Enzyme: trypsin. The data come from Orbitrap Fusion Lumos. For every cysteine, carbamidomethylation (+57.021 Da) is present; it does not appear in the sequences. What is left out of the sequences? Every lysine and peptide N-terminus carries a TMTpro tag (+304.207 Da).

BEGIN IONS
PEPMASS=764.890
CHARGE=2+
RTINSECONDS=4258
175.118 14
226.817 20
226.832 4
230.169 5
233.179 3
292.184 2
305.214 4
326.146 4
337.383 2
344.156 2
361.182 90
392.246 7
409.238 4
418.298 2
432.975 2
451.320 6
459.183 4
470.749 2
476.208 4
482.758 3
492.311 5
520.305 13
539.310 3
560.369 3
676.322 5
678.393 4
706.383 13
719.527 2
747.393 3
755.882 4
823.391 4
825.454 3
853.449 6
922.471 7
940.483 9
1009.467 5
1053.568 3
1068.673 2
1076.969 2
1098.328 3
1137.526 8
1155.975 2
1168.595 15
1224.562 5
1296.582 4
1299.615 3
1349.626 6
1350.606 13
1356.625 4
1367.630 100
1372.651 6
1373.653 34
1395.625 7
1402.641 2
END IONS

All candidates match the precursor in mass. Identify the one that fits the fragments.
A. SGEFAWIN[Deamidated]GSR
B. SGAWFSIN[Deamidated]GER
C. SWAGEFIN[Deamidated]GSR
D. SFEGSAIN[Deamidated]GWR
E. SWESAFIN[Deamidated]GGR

Candidate B: SGAWFSIN[Deamidated]GER. Matches (b and y ions) = 3 for A, 14 for B, 5 for C, 5 for D and 3 for E.

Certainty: 99%
Fragment assignments:
175.118 y1
305.214 cleaved tag
344.156 y3-17
361.182 y3
392.246 b1
459.183 y4-17
476.208 y4
492.311 a3
520.305 b3
676.322 y6
706.383 b4
755.882 parent-18^2
823.391 y7
825.454 a5
853.449 b5
922.471 b6-18
940.483 b6
1009.467 y8
1053.568 b7
1137.526 y10
1168.595 b8